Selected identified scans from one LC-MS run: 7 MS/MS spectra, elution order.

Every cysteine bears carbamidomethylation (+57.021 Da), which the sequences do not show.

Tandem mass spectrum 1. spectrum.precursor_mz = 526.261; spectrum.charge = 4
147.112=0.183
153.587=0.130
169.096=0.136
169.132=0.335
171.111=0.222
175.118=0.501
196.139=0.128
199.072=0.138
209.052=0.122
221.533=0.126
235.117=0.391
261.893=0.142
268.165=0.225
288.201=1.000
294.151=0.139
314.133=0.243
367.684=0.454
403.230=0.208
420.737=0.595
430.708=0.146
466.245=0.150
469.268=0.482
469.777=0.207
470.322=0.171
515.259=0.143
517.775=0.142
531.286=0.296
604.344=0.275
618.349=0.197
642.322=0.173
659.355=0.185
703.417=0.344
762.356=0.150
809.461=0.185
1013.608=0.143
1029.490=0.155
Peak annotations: {"288.201": "y2", "175.118": "y1", "531.286": "y4", "314.133": "int(PTD)", "268.165": "int(PVA)", "403.230": "y3", "659.355": "y5", "642.322": "y5-NH3", "762.356": "b6", "515.259": "b9(2+)"}
Top candidate: HKEGYFPVAPTDTQQDIR [high, 90%]
Bond coverage: 7 of 17
Species: Nitrospira moscoviensis

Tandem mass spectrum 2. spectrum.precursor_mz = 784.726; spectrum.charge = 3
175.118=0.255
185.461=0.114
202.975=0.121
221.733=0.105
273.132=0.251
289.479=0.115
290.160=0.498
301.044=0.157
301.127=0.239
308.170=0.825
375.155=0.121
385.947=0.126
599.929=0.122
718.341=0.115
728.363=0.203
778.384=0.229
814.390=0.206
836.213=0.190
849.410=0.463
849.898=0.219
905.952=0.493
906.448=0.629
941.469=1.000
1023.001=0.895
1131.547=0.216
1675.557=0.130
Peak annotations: {"941.469": "y17(2+)", "1023.001": "y18(2+)", "308.170": "b3", "906.448": "y16(2+) 13C", "290.160": "b3-H2O", "905.952": "y16(2+)", "849.410": "y15(2+)", "175.118": "y1", "273.132": "int(HY-CO)", "301.127": "int(HY)", "1131.547": "y10"}
Top candidate: GLHYALAAMHRPQAEASLMER [high, 90%]
Bond coverage: 6 of 20
Species: Nitrospira moscoviensis

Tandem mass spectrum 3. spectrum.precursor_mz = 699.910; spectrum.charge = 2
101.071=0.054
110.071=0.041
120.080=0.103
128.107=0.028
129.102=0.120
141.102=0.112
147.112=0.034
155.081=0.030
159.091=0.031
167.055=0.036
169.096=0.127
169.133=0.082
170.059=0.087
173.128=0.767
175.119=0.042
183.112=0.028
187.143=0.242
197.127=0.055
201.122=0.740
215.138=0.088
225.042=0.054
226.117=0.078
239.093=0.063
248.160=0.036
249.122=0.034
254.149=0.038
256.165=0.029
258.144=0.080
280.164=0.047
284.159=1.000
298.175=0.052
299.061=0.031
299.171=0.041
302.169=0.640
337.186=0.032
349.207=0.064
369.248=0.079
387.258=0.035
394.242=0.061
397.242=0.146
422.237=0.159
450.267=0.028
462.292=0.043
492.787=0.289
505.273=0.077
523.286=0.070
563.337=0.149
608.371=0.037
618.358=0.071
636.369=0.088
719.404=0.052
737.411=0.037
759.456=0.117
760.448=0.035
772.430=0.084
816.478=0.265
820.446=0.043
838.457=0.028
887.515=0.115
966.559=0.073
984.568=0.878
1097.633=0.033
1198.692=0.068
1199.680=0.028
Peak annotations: {"284.159": "b3-H2O", "984.568": "y10", "173.128": "a2", "201.122": "b2", "302.169": "b3", "492.787": "y10(2+)", "816.478": "y8", "187.143": "int(TL-CO)", "422.237": "int(PAGPV)", "563.337": "y5", "397.242": "b4-H2O", "169.096": "int(PA)", "129.102": "y1-H2O", "759.456": "y7", "887.515": "y9", "141.102": "int(PA-CO)", "215.138": "int(TL)", "169.133": "int(PV-CO)", "226.117": "int(PAG)", "966.559": "y10-H2O", "523.286": "int(PAGPVT)", "1198.692": "y12", "349.207": "y3", "197.127": "int(PV)", "298.175": "int(PVT)", "719.404": "b8-H2O", "280.164": "int(PVT-H2O)", "462.292": "y4", "254.149": "int(GPV)", "737.411": "b8", "248.160": "y2", "147.112": "y1", "155.081": "int(GP)", "183.112": "b2-H2O"}
Top candidate: TVTLPAGPVTLTTK [very high, 99%]
Bond coverage: 12 of 13
Species: Nitrospira moscoviensis

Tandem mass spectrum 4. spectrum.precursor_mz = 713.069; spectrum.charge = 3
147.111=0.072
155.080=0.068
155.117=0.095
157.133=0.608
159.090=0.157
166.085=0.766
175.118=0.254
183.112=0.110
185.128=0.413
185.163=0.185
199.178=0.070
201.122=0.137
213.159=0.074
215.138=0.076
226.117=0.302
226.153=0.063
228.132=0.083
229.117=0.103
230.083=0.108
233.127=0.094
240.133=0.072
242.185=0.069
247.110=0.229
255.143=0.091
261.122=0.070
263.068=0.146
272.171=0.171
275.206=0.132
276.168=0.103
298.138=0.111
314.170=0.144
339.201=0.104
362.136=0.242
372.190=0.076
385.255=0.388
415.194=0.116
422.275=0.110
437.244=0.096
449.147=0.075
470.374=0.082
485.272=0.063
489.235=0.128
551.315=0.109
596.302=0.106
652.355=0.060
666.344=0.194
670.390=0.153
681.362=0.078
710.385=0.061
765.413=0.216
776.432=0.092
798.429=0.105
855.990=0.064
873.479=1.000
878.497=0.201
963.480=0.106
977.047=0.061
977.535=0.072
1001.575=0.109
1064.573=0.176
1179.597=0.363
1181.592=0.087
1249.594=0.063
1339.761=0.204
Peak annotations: {"873.479": "y7", "157.133": "a2", "185.128": "b2", "385.255": "y3", "175.118": "y1", "1339.761": "y11", "272.171": "y2", "670.390": "y11(2+)", "314.170": "b3", "489.235": "int(PYID)", "1001.575": "y8", "798.429": "b7", "339.201": "int(PQL)", "437.244": "y7(2+)", "776.432": "y6", "255.143": "y2-NH3", "485.272": "int(ELNK)", "977.047": "y16(2+)"}
Top candidate: AIELNKEPQLKPYIDIPR [very high, 99%]
Bond coverage: 9 of 17
Species: Nitrospira moscoviensis
Likely interfering peptide: VM(+15.99)DWLVDEFKK (2+, m/z 713.35): y1 147.111, b2 247.110, y2 275.206, b3 362.136, y3 422.275, y4 551.315, y5 666.344, y6 765.413, y7 878.497, y8 1064.573, y9 1179.597

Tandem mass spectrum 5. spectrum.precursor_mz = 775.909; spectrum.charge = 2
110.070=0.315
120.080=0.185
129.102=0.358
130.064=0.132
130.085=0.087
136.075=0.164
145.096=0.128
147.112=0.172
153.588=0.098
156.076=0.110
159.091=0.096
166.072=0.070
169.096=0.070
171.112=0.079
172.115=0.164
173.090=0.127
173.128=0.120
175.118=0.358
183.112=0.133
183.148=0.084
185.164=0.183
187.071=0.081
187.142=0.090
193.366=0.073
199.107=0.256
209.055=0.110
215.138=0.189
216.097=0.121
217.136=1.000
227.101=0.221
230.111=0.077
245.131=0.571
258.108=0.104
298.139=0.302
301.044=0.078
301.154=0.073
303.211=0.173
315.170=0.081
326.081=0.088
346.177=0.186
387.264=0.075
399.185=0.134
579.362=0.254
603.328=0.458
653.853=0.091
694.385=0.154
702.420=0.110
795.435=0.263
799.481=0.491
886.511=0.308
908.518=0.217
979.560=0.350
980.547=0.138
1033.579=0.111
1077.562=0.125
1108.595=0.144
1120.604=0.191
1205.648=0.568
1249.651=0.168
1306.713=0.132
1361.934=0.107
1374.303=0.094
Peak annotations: {"217.136": "a2", "245.131": "b2", "1205.648": "y10", "603.328": "y10(2+)", "129.102": "y1-H2O", "979.560": "y8", "298.139": "int(PEA)", "795.435": "y6", "199.107": "int(TP)", "579.362": "y4", "227.101": "int(PE)", "908.518": "y7", "215.138": "int(IT)", "346.177": "b3", "303.211": "y2", "147.112": "y1", "136.075": "imm(Y)", "694.385": "y5", "1108.595": "y9", "399.185": "int(TPEA)", "653.853": "y11(2+)", "187.142": "int(IT-CO)", "130.085": "y1-NH3", "171.112": "int(TP-CO)"}
Top candidate: MITPEALTDYIRK [very high, 99%]
Bond coverage: 10 of 12
Species: Nitrospira moscoviensis
Likely interfering peptide: TAQESFSPPAFIVR (2+, m/z 775.40): b2 173.090, y1 175.118, y7 799.481, y8 886.511, y9 1033.579, y10 1120.604, y11 1249.651

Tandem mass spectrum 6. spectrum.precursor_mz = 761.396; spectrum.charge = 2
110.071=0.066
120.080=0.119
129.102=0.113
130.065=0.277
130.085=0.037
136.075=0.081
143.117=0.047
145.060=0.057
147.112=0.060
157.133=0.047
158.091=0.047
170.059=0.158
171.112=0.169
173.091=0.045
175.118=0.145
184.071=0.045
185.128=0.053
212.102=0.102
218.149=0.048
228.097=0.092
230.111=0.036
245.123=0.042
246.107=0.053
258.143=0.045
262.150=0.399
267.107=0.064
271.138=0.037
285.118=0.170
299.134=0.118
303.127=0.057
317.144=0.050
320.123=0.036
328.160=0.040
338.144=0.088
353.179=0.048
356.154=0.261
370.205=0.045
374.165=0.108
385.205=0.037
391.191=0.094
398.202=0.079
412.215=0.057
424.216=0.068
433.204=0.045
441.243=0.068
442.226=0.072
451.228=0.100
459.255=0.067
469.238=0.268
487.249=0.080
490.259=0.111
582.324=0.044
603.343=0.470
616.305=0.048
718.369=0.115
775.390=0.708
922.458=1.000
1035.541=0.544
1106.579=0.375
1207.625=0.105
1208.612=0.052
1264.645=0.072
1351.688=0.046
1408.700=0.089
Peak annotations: {"922.458": "y8", "775.390": "y7", "1035.541": "y9", "603.343": "y5", "262.150": "y2", "1106.579": "y10", "469.238": "b6-H2O", "171.112": "b2", "175.118": "y1", "120.080": "imm(F)", "718.369": "y6", "490.259": "y4", "374.165": "y3-NH3", "1207.625": "y11", "212.102": "int(GTA-H2O)", "391.191": "y3", "228.097": "int(SGT-H2O)", "1408.700": "y14", "487.249": "b6", "398.202": "b5-H2O", "1264.645": "y12", "459.255": "a6", "145.060": "int(GS)", "303.127": "int(GSGT)", "185.128": "int(AL)", "246.107": "int(SGT)", "317.144": "int(SGTA)", "158.091": "y1-NH3", "143.117": "a2", "157.133": "int(AL-CO)", "1351.688": "y13", "258.143": "b3", "173.091": "int(TA)", "433.204": "int(LFGD)", "582.324": "b7-H2O", "245.123": "y2-NH3", "385.205": "int(GDIV)", "320.123": "int(FGD)", "230.111": "int(GTA)"}
Top candidate: IGSGTALFGDIVESR [very high, 99%]
Bond coverage: 14 of 14
Species: Nitrospira moscoviensis

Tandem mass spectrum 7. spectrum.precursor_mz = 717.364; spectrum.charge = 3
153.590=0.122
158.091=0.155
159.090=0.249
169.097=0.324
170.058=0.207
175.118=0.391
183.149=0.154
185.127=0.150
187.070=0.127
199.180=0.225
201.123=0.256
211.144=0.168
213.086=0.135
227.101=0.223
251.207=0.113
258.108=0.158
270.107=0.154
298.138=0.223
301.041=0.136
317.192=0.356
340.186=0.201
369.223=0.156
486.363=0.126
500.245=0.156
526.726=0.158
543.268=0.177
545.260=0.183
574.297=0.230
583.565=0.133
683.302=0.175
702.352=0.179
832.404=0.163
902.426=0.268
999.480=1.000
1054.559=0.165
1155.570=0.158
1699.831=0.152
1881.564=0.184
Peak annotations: {"999.480": "y10", "175.118": "y1", "317.192": "y3", "902.426": "y9", "159.090": "imm(W)", "574.297": "y6", "298.138": "int(PAE)", "340.186": "int(LPE)", "702.352": "y7", "1155.570": "y12", "258.108": "int(AAD)", "500.245": "y10(2+)", "158.091": "y1-NH3"}
Top candidate: WGEGLPELLGVPAEQAADAAR [high, 90%]
Bond coverage: 7 of 20
Species: Nitrospira moscoviensis

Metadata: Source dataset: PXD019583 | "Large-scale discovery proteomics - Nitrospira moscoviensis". This sample is of Nitrospira moscoviensis origin. Sample details: run type: fraction series; strain: M-1; genome: NZ_CP011801.1; material: cells; medium: NOB mineral salts medium with nitrite; setting: membrane bioreactor, steady state; extract: soluble protein fraction, high pH reversed-phase fractionated; fraction: high pH fraction 6. Enzyme: trypsin. Instrument of acquisition: Q Exactive.